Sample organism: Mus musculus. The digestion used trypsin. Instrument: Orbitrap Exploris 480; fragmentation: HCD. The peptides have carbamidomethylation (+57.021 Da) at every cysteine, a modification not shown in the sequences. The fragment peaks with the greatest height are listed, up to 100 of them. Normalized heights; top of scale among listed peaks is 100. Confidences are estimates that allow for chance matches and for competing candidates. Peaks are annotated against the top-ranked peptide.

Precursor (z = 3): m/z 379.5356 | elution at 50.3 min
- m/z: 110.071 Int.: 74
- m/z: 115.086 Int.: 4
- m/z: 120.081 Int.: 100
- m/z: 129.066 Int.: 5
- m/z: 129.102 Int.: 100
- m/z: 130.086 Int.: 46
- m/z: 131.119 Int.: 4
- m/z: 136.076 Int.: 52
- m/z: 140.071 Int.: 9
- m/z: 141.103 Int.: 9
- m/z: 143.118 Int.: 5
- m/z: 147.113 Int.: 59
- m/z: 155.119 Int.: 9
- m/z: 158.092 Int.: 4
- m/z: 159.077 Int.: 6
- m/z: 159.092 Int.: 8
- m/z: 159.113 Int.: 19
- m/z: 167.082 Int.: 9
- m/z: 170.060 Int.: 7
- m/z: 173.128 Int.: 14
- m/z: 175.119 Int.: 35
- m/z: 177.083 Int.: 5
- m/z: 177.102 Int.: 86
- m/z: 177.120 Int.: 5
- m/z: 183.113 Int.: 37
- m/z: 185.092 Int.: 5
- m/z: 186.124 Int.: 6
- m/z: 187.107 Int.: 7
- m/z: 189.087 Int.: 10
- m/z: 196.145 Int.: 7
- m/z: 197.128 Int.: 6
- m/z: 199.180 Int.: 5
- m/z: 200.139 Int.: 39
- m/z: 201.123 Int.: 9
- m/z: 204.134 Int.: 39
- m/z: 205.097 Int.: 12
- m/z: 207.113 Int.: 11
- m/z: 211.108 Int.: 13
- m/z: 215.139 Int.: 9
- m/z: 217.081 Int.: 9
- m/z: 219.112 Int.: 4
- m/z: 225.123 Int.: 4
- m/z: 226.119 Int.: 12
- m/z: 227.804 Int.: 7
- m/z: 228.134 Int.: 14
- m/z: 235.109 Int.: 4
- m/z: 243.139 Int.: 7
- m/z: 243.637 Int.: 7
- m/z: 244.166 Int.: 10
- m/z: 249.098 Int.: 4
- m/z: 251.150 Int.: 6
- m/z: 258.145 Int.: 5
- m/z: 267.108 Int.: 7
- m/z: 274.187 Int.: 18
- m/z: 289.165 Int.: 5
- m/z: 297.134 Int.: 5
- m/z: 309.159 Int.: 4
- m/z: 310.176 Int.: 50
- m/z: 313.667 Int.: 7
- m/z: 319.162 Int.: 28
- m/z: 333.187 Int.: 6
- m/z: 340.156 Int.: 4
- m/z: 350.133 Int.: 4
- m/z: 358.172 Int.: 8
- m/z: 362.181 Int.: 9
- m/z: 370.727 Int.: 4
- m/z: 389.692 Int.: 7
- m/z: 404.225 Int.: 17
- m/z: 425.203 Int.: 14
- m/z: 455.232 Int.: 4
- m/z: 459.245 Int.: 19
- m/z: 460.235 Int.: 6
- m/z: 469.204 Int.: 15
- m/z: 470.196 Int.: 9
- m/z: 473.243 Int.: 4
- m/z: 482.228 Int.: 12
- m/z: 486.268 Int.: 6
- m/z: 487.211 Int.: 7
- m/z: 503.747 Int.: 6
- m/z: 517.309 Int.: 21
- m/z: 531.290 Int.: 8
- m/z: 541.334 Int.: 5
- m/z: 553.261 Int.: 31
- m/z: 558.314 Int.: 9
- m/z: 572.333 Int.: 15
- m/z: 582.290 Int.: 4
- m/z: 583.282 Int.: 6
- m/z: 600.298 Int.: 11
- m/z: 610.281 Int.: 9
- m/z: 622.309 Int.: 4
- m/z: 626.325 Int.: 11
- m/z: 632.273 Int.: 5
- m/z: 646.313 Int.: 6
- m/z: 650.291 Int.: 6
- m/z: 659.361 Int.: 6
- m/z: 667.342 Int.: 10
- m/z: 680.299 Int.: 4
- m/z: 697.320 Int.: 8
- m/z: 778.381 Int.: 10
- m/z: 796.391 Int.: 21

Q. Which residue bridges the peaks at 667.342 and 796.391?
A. The gap comes to 129.049. The residue that fits is glutamate (E), residue mass 129.043.

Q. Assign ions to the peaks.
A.
m/z 147.11: y1 +K
m/z 310.18: y2 +Y
m/z 425.20: y3 +D
m/z 667.34: y5 +NK
m/z 796.39: y6 +E
m/z 455.23: y7 2+ +L
m/z 228.13: b2 +LN
m/z 129.10: y1-H2O
m/z 130.09: y1-NH3
m/z 778.38: y6-H2O
m/z 389.69: y6-H2O 2+
m/z 503.75: y8-NH3 2+
m/z 211.11: b2-NH3
m/z 200.14: a2
m/z 358.17: internal-NKD
m/z 487.21: internal-ENKD
m/z 136.08: Y immonium

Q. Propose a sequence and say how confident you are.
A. LNLENKDYK
Match confidence: confident
Could also be: nothing close

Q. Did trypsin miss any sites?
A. No cut occurred after K6, so the count is 1.